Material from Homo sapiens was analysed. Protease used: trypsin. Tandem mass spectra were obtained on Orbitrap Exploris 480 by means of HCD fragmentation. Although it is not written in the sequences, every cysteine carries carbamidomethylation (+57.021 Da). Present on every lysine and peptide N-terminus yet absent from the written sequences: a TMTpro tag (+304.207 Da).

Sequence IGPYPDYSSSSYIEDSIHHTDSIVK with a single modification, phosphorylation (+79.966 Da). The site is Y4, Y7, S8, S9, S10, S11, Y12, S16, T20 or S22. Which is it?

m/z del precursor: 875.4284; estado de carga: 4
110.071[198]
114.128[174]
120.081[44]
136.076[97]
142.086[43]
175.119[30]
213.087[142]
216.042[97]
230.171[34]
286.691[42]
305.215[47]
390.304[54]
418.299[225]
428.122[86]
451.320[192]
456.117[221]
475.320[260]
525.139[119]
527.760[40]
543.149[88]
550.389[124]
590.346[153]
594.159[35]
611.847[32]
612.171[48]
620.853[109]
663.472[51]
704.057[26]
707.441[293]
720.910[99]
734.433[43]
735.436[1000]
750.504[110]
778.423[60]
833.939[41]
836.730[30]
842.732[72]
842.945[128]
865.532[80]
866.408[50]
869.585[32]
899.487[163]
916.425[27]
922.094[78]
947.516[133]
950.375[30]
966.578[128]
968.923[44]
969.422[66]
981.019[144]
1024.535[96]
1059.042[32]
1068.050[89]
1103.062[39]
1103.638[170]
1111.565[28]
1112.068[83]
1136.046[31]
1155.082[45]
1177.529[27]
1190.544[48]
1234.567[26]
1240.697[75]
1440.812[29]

The assignment to Y7 agrees with y18^2+ at 1155.082 and b7 at 1190.544, while the assignment to S8 does not. Compatible with y17^2+ at 1111.565, y18^2+ at 1155.082 and b7 at 1190.544: Y7. Not compatible: S9. Supporting ion data: b4 at 735.436, y21^3+ at 922.094 and b6 at 947.516. Fit: Y7, not Y4. Position of the modification: Y7. Written out: IGPYPDY(+79.97)SSSSYIEDSIHHTDSIVK.

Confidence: 99%
Identified fragments: 735.436 b4; 707.441 a4; 475.320 b2; 418.299 b1; 456.117 int(PDY(+79.97)); 110.071 H immonium; 451.320 y1; 1103.638 y7; 899.487 y13^2+; 981.019 y14^2+; 213.087 int(PD); 947.516 b6; 842.945 y12^2+; 966.578 y6; 550.389 y2; 750.504 y4; 620.853 y8^2+; 720.910 y10^2+; 136.076 Y immonium; 216.042 Y(ph) immonium; 1024.535 y15^2+; 1068.050 y16^2+; 543.149 int(PDY(+79.97)S); 865.532 y5; 922.094 y21^3+; 1240.697 y8; 778.423 y11^2+; 390.304 a1; 663.472 y3; 1190.544 b7; 305.215 tag ion; 1155.082 y18^2+; 833.939 y12-H2O^2+; 1103.062 y17-NH3^2+; 611.847 y8-H2O^2+; 1059.042 y16-H2O^2+; 1440.812 y10; 1111.565 y17^2+